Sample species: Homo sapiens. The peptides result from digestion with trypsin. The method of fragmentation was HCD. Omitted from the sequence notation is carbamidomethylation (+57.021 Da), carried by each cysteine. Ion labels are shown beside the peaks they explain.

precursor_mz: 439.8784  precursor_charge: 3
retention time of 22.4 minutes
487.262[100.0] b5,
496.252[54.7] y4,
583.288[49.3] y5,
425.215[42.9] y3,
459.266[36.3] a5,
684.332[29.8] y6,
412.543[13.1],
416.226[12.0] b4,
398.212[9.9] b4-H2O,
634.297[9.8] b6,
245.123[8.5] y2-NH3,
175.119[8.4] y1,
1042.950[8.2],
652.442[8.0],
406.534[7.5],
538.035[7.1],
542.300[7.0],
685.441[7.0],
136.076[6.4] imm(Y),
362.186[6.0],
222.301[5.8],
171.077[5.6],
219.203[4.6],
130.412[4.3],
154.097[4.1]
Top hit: RGTTAM[Oxidation]TSAYSR
Certainty: confident, 99%
PTMs: oxidation on M6 | Monoisotopic mass: 1316.6143 Da | Share of listed intensity explained: 81% | Taxon: Homo sapiens | Neutral mass: 1316.613 Da | Order not fixed by the main ion series: R1-T4, Y10-S11